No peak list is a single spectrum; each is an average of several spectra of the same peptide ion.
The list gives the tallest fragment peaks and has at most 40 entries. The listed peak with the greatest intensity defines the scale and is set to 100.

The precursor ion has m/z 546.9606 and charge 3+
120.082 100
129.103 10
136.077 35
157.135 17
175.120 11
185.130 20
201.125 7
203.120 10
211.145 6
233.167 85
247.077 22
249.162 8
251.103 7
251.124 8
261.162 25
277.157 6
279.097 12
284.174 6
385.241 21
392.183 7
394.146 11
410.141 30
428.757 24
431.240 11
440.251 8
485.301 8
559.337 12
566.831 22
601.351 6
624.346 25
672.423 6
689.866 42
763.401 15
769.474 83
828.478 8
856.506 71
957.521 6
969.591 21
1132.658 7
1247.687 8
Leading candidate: LFMDYLSPLKQQR (99%)
Modifications: none; Matched intensity: 88%; Protein's organism: Escherichia coli
Peaks accounted for: 120.082 (imm F), 136.077 (imm Y), 175.120 (y1), 201.125 (LS internal), 211.145 (PL internal), 233.167 (a2), 247.077 (MD internal), 249.162 (YL-CO internal), 251.103 (DY-CO internal), 261.162 (b2), 277.157 (YL internal), 279.097 (DY internal), 385.241 (y6^2), 392.183 (DYL internal), 394.146 (FMD internal), 410.141 (MDY internal), 428.757 (y7^2), 431.240 (y3), 485.301 (y8^2), 559.337 (y4), 566.831 (y9^2), 624.346 (y10^2), 672.423 (y5), 689.866 (y11^2), 763.401 (y12^2), 769.474 (y6), 856.506 (y7), 969.591 (y8), 1132.658 (y9), 1247.687 (y10)

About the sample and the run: Sample organism: Escherichia coli. The method of fragmentation was HCD.